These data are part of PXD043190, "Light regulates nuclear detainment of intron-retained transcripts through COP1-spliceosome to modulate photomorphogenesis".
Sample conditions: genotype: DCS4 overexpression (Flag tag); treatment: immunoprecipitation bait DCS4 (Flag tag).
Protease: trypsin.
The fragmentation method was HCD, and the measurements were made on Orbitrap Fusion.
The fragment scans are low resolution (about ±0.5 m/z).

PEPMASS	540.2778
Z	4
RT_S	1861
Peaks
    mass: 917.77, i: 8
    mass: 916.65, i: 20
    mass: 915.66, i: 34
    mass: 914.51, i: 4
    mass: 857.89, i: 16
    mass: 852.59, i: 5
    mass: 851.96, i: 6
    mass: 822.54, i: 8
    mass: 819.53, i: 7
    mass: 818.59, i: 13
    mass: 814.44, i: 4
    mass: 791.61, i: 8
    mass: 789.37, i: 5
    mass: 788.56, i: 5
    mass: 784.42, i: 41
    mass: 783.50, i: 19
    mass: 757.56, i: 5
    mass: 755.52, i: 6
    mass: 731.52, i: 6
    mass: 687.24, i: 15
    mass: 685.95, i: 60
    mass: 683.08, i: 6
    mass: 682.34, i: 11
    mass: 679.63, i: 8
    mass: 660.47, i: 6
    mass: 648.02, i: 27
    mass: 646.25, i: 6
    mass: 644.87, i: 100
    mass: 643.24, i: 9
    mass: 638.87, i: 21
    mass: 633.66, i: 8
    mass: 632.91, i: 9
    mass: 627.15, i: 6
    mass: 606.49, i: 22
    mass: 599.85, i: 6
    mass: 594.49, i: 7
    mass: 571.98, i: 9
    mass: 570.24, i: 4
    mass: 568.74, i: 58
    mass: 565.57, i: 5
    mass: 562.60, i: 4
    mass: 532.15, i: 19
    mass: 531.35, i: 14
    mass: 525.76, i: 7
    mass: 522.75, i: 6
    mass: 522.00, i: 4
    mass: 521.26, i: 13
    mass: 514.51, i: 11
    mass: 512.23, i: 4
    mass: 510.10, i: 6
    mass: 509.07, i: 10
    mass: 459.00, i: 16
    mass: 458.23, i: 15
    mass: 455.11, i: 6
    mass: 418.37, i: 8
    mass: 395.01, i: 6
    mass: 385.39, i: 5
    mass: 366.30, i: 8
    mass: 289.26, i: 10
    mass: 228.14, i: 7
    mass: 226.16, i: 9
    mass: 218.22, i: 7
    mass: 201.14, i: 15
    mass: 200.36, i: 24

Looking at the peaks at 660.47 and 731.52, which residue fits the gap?
The spacing comes out at 71.05. That corresponds to alanine (A), residue mass 71.04.

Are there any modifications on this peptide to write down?
No.

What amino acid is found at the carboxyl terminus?
Lysine (K)

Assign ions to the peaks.
200.36 is a2 or y2-H2O; 218.22 is y2; 228.14 is b2; 289.26 is y3; 366.30 is y7++; 418.37 is y4; 458.23 is y14+++ or y9++; 531.35 is y5; 568.74 is y17+++; 643.24 is y13++; 648.02 is b19+++; 660.47 is y6; 682.34 is y20+++; 685.95 is y14++; 731.52 is y7; 783.50 is y16++; 818.59 is y8; 819.53 is y8 M+1; 851.96 is y17++; 915.66 is y9; 916.65 is y9 M+1

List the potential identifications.
  NIDLHGHSSGPKPSAELEAAK [near certain]

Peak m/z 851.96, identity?
At m/z 851.96 the ion is y17++, which denotes the last 17 residues (HGHSSGPKPSAELEAAK), charge 2+.